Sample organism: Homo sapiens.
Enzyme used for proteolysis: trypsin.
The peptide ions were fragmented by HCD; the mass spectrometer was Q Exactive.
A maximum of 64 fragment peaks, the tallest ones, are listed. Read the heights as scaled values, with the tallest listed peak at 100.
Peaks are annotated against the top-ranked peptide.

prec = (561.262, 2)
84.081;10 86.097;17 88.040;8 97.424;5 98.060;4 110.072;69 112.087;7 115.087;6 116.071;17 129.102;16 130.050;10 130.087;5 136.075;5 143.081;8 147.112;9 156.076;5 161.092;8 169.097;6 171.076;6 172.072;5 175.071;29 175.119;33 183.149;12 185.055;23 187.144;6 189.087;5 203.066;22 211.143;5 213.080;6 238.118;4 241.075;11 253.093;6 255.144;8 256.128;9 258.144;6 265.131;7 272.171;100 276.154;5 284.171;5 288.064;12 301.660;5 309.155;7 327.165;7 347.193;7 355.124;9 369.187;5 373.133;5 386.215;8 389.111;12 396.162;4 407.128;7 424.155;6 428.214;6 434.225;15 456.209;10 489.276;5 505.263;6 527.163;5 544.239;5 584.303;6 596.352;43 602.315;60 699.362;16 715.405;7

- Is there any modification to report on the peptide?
  The answer is no.

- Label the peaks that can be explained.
  - y1 +K, 147.112
- y2 +E, 276.154
- y3 +A, 347.193
- y4 +S, 434.225
- y5 +A, 505.263
- y6 +P, 602.315
- y6++, 301.660
- y7 +L, 715.405
- b2 +DS, 203.066
- b4 +CT, 407.128
- y1-H2O, 129.102
- y1-NH3, 130.087
- y2-H2O, 258.144
- y6-H2O, 584.303
- b2-H2O, 185.055
- b3-H2O, 288.064
- b4-H2O, 389.111
- a1, 88.040
- a2, 175.071
- internal-PAS-H2O, 238.118
- internal-PAS, 256.128
- internal-PASA, 327.165
- internal-PASAE, 456.209
- Imm-K-NH3, 84.081
- Imm-L/I, 86.097

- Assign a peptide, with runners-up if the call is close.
  DSCTLPASAEK
Reliability: very strong

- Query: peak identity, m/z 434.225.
  At m/z 434.225 the ion is y4, which denotes the last 4 residues (SAEK), charge 1+.

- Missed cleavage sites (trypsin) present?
  No missed sites.